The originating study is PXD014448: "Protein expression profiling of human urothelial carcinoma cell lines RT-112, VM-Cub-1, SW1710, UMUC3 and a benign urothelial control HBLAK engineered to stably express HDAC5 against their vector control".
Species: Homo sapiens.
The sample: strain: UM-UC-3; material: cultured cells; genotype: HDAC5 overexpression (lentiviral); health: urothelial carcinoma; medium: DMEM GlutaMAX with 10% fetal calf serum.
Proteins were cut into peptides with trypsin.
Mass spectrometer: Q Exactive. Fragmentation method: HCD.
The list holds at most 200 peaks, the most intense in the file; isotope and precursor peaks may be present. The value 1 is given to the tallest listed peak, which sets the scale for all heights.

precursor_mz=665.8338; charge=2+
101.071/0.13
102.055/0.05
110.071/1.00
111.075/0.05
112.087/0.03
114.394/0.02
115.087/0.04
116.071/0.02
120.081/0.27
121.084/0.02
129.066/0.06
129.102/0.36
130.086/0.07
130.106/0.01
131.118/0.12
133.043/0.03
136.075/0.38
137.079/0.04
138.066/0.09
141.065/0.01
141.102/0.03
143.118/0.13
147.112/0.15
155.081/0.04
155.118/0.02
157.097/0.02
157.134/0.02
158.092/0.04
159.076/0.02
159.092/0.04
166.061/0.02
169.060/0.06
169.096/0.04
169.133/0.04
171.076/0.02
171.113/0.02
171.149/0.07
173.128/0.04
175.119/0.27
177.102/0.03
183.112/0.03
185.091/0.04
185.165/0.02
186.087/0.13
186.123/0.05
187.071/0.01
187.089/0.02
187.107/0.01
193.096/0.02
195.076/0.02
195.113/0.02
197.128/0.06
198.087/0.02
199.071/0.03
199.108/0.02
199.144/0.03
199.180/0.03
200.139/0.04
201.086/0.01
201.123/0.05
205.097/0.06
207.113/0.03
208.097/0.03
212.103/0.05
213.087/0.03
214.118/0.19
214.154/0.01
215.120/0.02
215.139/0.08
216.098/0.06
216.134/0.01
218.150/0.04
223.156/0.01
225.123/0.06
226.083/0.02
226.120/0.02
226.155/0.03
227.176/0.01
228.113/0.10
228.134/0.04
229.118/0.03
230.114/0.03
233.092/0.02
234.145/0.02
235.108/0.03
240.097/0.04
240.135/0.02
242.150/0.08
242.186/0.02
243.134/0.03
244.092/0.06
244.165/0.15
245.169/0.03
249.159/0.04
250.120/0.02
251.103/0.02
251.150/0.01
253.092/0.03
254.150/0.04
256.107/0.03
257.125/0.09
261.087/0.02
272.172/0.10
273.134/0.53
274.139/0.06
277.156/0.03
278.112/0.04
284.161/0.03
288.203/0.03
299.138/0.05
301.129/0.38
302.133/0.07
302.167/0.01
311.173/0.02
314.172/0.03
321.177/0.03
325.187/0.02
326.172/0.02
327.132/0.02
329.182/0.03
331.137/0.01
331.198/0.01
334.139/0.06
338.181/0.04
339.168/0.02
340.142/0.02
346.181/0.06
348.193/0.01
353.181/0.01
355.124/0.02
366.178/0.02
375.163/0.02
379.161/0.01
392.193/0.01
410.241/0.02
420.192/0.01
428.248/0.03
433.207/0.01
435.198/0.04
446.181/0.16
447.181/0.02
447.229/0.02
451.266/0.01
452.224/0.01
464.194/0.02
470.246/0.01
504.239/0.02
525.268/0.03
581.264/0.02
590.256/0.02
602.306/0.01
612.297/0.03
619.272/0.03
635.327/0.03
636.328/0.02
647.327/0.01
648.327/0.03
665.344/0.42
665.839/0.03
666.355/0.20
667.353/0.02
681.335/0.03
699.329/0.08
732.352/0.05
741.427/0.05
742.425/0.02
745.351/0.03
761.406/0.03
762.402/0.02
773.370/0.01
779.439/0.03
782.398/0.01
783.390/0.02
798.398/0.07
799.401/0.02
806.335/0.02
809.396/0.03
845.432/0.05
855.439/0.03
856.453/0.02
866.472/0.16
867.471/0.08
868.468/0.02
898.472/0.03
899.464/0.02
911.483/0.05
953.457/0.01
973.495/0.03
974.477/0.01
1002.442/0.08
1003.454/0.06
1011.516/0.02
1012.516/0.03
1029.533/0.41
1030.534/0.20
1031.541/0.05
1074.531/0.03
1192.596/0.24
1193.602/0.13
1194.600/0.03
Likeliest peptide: GQAYIVSSGFSSK 0.98
Precursor neutral mass: 1329.653 Da
Residues the ladder does not order: G1-Q2, G9-F10
Matched peaks: {"101.071": "immonium Q", "120.081": "immonium F", "121.084": "immonium F M+1", "129.102": "y1-H2O", "130.086": "y1-NH3", "130.106": "y1-H2O M+1", "136.075": "immonium Y", "137.079": "immonium Y M+1", "147.112": "y1", "158.092": "a2", "169.060": "b2-NH3", "186.087": "b2", "187.089": "b2 M+1", "216.134": "y2-H2O", "234.145": "y2", "240.097": "b3-NH3", "257.125": "b3", "321.177": "y3", "392.193": "a4", "420.192": "b4", "525.268": "y5", "612.297": "y6", "699.329": "y7", "798.398": "y8", "799.401": "y8 M+1", "911.483": "y9"}
Likely co-fragmented peptide: HYYSITINYR/2 at m/z 665.33, with y1 175.119, b2 301.129, y2 338.181, y3 452.224, b3 464.194, y5 666.355, y6 779.439, y7 866.472, y8 1029.533, y9 1192.596